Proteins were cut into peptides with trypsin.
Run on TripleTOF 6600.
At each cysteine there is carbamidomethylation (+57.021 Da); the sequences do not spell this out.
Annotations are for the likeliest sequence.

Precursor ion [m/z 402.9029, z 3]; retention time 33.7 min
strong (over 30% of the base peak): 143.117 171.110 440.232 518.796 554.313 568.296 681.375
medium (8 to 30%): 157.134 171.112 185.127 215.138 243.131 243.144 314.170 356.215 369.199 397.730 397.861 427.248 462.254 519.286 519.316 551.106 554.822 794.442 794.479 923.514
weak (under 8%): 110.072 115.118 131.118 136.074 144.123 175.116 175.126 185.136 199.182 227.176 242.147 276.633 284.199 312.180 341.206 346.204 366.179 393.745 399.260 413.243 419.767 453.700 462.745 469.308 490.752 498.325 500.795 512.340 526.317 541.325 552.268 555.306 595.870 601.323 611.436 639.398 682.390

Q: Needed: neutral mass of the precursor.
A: Evaluating 3 × (m/z − 1.00728) gives 1205.687 Da.

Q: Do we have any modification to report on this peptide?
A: No reportable modification.

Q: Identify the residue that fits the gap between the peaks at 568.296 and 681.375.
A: Gap of 113.079 observed, consistent with residue mass 113.084 for leucine or isoleucine (L/I).

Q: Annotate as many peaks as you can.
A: 110.072 (Imm-H) | 143.117 (a_2) | 144.123 (a_2 13C) | 157.134 (internal-AL-CO) | 171.112 (b_2) | 175.116 (y_1) | 185.127 (internal-AL) | 199.182 (internal-LL-CO) | 215.138 (internal-LE-CO) | 227.176 (internal-LL) | 242.147 (internal-LQ) | 243.131 (internal-LE) | 284.199 (b_3) | 312.180 (y_2) | 314.170 (internal-ALE) | 341.206 (y_6^2) | 346.204 (y_9^3) | 356.215 (internal-LEL) | 369.199 (y_3) | 397.730 (y_7^2) | 413.243 (b_4) | 427.248 (internal-ALEL) | 440.232 (y_4) | 462.254 (y_8^2) | 498.325 (a_5) | 518.796 (y_9^2) | 526.317 (b_5) | 554.313 (y_10^2) | 554.822 (y_10^2 13C) | 568.296 (y_5) | 639.398 (b_6) | 681.375 (y_6) | 794.479 (y_7) | 923.514 (y_8)

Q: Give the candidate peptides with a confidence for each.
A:
  VALELLQAGHR | 0.99